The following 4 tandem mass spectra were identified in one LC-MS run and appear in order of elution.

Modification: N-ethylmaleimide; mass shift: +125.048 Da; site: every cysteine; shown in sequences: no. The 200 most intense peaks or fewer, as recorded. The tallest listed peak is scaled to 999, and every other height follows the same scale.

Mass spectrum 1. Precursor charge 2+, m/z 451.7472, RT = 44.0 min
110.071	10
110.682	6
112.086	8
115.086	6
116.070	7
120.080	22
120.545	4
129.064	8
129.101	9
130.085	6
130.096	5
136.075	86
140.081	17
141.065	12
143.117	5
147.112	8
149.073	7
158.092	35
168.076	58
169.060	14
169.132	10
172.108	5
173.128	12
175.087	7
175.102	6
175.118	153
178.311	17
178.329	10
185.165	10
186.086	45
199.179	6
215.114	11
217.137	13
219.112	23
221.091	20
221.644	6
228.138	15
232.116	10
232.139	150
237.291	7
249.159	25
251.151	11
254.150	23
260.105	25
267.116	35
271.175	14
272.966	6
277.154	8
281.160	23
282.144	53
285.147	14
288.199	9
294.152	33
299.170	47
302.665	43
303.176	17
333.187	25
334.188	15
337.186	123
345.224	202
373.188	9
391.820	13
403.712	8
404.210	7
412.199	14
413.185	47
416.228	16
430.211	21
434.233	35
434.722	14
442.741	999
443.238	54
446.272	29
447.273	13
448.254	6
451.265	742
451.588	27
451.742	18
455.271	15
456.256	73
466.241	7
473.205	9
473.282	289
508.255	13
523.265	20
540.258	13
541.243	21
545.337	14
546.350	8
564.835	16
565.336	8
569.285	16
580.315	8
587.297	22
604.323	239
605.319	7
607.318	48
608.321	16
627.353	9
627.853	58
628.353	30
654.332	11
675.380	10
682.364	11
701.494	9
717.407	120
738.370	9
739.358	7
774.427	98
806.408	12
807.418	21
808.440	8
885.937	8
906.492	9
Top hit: QGLMQLGR [0.99]
Elemental formula: C37H67N13O11S; Calculated mass: 901.4804 Da; Precursor error: -0.6 ppm; Share of listed intensity explained: 59%; Bonds covered: 7 of 7
Peak labels: 112.086 [immonium R-NH3], 158.092 [a2+], 168.076 [b2-H2O+], 169.060 [b2-NH3+], 175.118 [y1+], 186.086 [b2+], 215.114 [y2-NH3+], 232.139 [y2+], 260.105 [internal MQ], 271.175 [a3+], 281.160 [b3-H2O+], 282.144 [b3-NH3+], 294.152 [y5-NH3++], 299.170 [b3+], 302.665 [y5++], 345.224 [y3+], 373.188 [internal LMQ], 412.199 [b4-H2O+], 413.185 [b4-NH3+], 430.211 [b4+], 442.741 [prec-H2O++], 443.238 [prec-NH3++], 455.271 [y4-H2O+], 456.256 [y4-NH3+], 473.282 [y4+], 540.258 [b5-H2O+], 541.243 [b5-NH3+], 587.297 [y5-NH3+], 604.323 [y5+], 654.332 [b6-NH3+], 717.407 [y6+], 774.427 [y7+]

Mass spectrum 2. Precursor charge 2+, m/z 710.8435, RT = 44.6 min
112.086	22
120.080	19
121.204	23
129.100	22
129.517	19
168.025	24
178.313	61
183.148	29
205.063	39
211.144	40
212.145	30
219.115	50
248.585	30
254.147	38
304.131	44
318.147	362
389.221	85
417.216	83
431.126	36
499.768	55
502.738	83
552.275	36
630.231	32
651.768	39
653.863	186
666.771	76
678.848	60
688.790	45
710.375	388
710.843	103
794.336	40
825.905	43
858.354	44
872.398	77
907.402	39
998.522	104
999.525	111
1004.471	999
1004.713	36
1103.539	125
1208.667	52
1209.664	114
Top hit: LGM(ox)VPLNSEGMEK [0.90]
Elemental formula: C59H101N15O21S2; Calculated mass: 1419.6738 Da; Precursor error: -0.9 ppm; Share of listed intensity explained: 55%; Bonds covered: 3 of 12
Peak labels: 183.148 [internal PL-CO], 205.063 [internal GM(ox)], 211.144 [internal PL], 254.147 [b3-CH4SO+], 304.131 [internal GM(ox)V], 318.147 [b3+], 389.221 [a4+], 417.216 [b4+], 502.738 [y9++], 552.275 [y10++], 678.848 [prec-CH4SO++], 710.843 [prec++], 794.336 [y7+], 1004.471 [y9+], 1103.539 [y10+]

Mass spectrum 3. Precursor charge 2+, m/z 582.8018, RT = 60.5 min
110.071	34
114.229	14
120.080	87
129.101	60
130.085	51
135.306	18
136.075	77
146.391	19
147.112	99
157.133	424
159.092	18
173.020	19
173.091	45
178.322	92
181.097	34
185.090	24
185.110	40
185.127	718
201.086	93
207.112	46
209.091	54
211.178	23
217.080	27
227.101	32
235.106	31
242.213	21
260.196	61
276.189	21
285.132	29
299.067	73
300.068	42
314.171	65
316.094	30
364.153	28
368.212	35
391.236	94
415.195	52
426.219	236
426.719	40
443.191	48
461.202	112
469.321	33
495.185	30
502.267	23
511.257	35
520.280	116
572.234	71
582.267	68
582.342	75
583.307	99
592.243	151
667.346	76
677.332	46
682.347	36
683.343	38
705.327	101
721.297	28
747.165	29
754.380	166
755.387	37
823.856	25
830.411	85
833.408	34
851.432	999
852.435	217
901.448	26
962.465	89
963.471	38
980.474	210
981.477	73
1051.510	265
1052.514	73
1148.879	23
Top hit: IAEPSFEMIK [0.99]
Elemental formula: C53H85N11O16S; Calculated mass: 1163.5896 Da; Precursor error: -0.5 ppm; Share of listed intensity explained: 76%; Bonds covered: 9 of 9
Peak labels: 120.080 [immonium F], 129.101 [y1-H2O+], 130.085 [y1-NH3+], 147.112 [y1+], 157.133 [a2+], 173.091 [internal AE-CO], 185.090 [internal PS], 185.127 [b2+], 201.086 [internal AE], 207.112 [internal SF-CO], 209.091 [internal EP-H2O], 227.101 [internal EP], 235.106 [internal SF], 260.196 [y2+], 314.171 [b3+], 391.236 [y3+], 426.219 [y7++], 426.719 [y7++ isotope], 461.202 [internal EPSF], 502.267 [y4-H2O+], 520.280 [y4+], 592.243 [internal PSFEM], 667.346 [y5+], 705.327 [internal PSFEMI], 754.380 [y6+], 755.387 [y6+ isotope], 851.432 [y7+], 852.435 [y7+ isotope], 962.465 [y8-H2O+], 963.471 [y8-H2O+ isotope], 980.474 [y8+], 981.477 [y8+ isotope], 1051.510 [y9+], 1052.514 [y9+ isotope]

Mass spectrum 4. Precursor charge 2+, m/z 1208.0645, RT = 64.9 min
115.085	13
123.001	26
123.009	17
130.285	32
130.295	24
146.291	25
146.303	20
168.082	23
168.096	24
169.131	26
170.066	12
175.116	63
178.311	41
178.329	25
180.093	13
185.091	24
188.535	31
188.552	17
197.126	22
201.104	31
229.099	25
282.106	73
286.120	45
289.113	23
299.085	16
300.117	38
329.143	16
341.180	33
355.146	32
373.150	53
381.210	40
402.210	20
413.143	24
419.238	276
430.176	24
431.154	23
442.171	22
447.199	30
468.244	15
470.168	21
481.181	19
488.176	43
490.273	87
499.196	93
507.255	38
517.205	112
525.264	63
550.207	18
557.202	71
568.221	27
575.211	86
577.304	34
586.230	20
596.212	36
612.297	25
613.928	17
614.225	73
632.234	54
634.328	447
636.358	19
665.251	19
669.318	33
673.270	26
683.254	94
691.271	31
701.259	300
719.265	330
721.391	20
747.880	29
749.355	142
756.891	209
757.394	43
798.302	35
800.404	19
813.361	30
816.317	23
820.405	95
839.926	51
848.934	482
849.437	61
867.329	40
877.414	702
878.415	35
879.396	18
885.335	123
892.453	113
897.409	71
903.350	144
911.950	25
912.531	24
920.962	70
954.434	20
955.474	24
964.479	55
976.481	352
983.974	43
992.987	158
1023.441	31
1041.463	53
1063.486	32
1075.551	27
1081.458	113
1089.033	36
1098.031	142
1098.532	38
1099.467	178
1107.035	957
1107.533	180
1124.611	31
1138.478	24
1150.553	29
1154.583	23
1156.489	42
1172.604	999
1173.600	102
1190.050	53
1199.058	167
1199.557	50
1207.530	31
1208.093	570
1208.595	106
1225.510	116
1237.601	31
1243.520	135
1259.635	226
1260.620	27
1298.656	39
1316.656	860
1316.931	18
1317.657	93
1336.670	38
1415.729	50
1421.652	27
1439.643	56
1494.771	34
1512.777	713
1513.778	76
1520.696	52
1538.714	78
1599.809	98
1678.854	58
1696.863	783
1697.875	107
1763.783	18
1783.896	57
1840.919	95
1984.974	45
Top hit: DSPMGSGSPSPVGSPVVGADGSAPFR [0.99]
Elemental formula: C102H159N29O37S; Calculated mass: 2414.1172 Da; Precursor error: -1.2 ppm; Share of listed intensity explained: 84%; Bonds covered: 23 of 25
Peak labels: 169.131 [internal PV-CO], 175.116 [y1+], 185.091 [internal SP], 197.126 [internal PV], 201.104 [internal PM-CO], 229.099 [internal PM], 282.106 [b3-H2O+], 286.120 [internal PMG], 289.113 [internal GSGS], 300.117 [b3+], 329.143 [internal SGSP], 341.180 [internal SPVG], 373.150 [internal SPMG], 381.210 [internal PSPV], 402.210 [y3-NH3+], 413.143 [b4-H2O+], 419.238 [y3+], 430.176 [internal PMGSG], 431.154 [b4+], 470.168 [b5-H2O+], 488.176 [b5+], 490.273 [y4+], 517.205 [internal PMGSGS], 525.264 [internal PSPVGS], 557.202 [b6-H2O+], 575.211 [b6+], 577.304 [y5+], 614.225 [b7-H2O+], 632.234 [b7+], 634.328 [y6+], 691.271 [a8+], 701.259 [b8-H2O+], 719.265 [b8+], 747.880 [y16-H2O++], 749.355 [y7+], 756.891 [y16++], 757.394 [y16++ isotope], 798.302 [b9-H2O+], 800.404 [y17++], 816.317 [b9+], 839.926 [y18-H2O++], 848.934 [y18++], 849.437 [y18++ isotope], 877.414 [y9+], 878.415 [y9+ isotope], 885.335 [b10-H2O+], 892.453 [y19++], 903.350 [b10+], 911.950 [y20-H2O++], 920.962 [y20++], 955.474 [y21-H2O++], 964.479 [y21++], 976.481 [y10+], 983.974 [y22-H2O++], 992.987 [y22++], 1075.551 [y11+], 1081.458 [b12-H2O+], 1098.031 [y24-H2O++], 1098.532 [y24-H2O++ isotope], 1099.467 [b12+], 1107.035 [y24++], 1107.533 [y24++ isotope], 1138.478 [b13-H2O+], 1150.553 [y25++], 1154.583 [y12-H2O+], 1156.489 [b13+], 1172.604 [y12+], 1173.600 [y12+ isotope], 1199.058 [prec-H2O++], 1199.557 [prec-H2O++ isotope], 1225.510 [b14-H2O+], 1243.520 [b14+], 1259.635 [y13+], 1298.656 [y14-H2O+], 1316.656 [y14+], 1317.657 [y14+ isotope], 1415.729 [y15+], 1439.643 [b16+], 1494.771 [y16-H2O+], 1512.777 [y16+], 1513.778 [y16+ isotope], 1520.696 [b17-H2O+], 1538.714 [b17+], 1599.809 [y17+], 1678.854 [y18-H2O+], 1696.863 [y18+], 1697.875 [y18+ isotope], 1763.783 [b20-H2O+], 1783.896 [y19+], 1840.919 [y20+], 1984.974 [y22+]

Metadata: Organisms in this study: Yarrowia lipolytica and Rhodotorula toruloides. Sample details: strain: IFO0880; material: cells; method: label-free data-dependent acquisition, Orbitrap Fusion Lumos. For digestion, trypsin was used. The method of fragmentation was HCD.